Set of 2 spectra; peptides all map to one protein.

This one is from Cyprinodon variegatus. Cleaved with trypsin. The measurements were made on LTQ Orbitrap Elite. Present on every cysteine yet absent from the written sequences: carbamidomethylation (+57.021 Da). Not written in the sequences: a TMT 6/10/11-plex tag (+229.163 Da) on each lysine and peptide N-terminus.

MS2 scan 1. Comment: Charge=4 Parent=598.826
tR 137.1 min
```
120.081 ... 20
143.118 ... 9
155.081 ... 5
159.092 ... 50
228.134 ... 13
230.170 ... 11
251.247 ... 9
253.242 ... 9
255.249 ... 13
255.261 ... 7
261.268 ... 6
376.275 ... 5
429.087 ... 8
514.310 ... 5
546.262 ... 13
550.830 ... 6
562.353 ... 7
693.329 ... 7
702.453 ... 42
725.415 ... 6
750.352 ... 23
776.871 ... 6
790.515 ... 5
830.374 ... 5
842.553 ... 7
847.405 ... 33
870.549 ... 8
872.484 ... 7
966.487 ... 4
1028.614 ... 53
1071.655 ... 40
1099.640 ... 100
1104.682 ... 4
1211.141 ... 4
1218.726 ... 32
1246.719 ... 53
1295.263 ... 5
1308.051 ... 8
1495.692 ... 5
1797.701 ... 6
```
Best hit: KDPATGAFLWPGFGENAR
Posterior probability: 0.99
Next best: n/a
Peak identities:
546.26	y5
693.33	y6
750.35	y7
847.41	y8
702.45	b2
870.55	b4
1028.61	b6
1099.64	b7
1246.72	b8
830.37	y8-NH3
842.55	a4
1071.66	a7
1218.73	a8
155.08	int PG
120.08	imm. F
159.09	imm. W
230.17	cleaved tag

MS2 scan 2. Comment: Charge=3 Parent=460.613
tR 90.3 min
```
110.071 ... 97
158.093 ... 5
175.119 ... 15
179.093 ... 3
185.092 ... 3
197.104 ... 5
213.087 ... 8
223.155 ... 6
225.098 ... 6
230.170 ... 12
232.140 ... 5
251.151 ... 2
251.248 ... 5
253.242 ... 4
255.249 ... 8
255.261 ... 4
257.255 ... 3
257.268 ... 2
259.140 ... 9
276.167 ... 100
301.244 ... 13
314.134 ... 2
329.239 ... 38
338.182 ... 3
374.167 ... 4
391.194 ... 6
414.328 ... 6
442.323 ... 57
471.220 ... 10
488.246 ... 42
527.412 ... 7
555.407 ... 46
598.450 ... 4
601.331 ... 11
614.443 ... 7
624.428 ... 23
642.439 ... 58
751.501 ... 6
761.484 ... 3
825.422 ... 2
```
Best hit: VLISHLPDTR
Posterior probability: 0.99
Next best: n/a
Peak identities:
175.12	y1
276.17	y2
391.19	y3
488.25	y4
601.33	y5
825.42	y7
329.24	b1
442.32	b2
555.41	b3
642.44	b4
158.09	y1-NH3
259.14	y2-NH3
374.17	y3-NH3
471.22	y4-NH3
624.43	b4-H2O
761.48	b5-H2O
301.24	a1
414.33	a2
527.41	a3
614.44	a4
185.09	int PD-CO
197.10	int SH-CO
213.09	int PD
223.16	int HL-CO
225.10	int SH
251.15	int HL
314.13	int PDT
338.18	int ISH
110.07	imm. H
230.17	cleaved tag

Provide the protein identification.
phosphoenolpyruvate carboxykinase (GTP) (A0A3Q2FEZ2).

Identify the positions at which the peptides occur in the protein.
VLISHLPDTR (226-235), KDPATGAFLWPGFGENAR (528-545).

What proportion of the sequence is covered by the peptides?
Sequence coverage is 4% (28 of 635 residues).